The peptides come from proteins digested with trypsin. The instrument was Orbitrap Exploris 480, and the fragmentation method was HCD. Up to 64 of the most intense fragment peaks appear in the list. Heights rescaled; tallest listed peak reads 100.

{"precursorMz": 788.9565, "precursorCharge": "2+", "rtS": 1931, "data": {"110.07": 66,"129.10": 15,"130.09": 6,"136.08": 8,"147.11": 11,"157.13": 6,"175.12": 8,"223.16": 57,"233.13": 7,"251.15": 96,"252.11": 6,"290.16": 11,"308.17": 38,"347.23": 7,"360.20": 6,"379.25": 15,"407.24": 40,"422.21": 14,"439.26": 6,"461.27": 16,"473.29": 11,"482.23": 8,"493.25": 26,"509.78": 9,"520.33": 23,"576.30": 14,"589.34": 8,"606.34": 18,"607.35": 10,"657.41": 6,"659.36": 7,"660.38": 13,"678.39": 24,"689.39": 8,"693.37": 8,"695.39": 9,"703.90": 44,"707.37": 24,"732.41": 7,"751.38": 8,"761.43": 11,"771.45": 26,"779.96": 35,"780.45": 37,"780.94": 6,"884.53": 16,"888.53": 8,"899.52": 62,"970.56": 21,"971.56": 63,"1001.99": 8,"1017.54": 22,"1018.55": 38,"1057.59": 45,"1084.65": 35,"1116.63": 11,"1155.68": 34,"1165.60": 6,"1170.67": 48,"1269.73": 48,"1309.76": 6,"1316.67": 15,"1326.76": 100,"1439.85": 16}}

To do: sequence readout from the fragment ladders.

Given a precursor m/z of 788.9565 and a charge of 2+, the neutral mass equals 1575.898 Da.

The y series goes from the C-terminus, and its starting value is water plus a proton (19.018):
y1 147.11: +128.09 = K
y3 347.23: +200.12 = a gap consistent with L/I + S, or T + V
y4 461.27: +114.04 = N
y5 576.30: +115.03 = D
y6 689.39: +113.09 = L/I
y8 899.52: +210.13 = a gap consistent with L/I + P
y9 970.56: +71.04 = A
y10 1057.59: +87.03 = S
y11 1170.67: +113.08 = L/I
y12 1269.73: +99.06 = V
y13 1326.76: +57.03 = G
y14 1439.85: +113.09 = L/I
Spacing between the final y ion and MH+: 137.06 = H

Series: b; read from: N-terminus; start: a proton (1.007):
b2 251.15: +250.14 = a gap consistent with H + L/I
b3 308.17: +57.02 = G
b4 407.24: +99.07 = V
b5 520.33: +113.09 = L/I
b6 607.35: +87.02 = S
b7 678.39: +71.04 = A
b9 888.53: +210.14 = a gap consistent with L/I + P
b11 1116.63: +228.10 = a gap consistent with D + L/I, or E + V, or M + P, or N + N

Putting the steps together: HLGVLSA<210.14>LDN<200.12>K. This is not a full sequence. Leu and Ile weigh the same, so both are written L.

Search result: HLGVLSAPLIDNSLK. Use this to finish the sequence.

210.14: PL, 210.137 by calculation
200.12: SL, 200.116 by calculation
Total: 1575.898 Da calculated, 1575.898 Da from the precursor.

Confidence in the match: 99%
Peak labels:
H immonium	110.07
y1-H2O	129.10
y1-NH3	130.09
y1	147.11
a2	223.16
b2	251.15
b3-H2O	290.16
b3	308.17
y3	347.23
a4	379.25
b4	407.24
internal PLID	439.26
y4	461.27
b5	520.33
y5	576.30
b6	607.35
b13++	659.36
b7-H2O	660.38
b7	678.39
y6	689.39
prec-H2O++	779.96
prec-NH3++	780.45
b9	888.53
y8	899.52
y9	970.56
y10	1057.59
b11	1116.63
y11	1170.67
y12	1269.73
y13	1326.76
y14	1439.85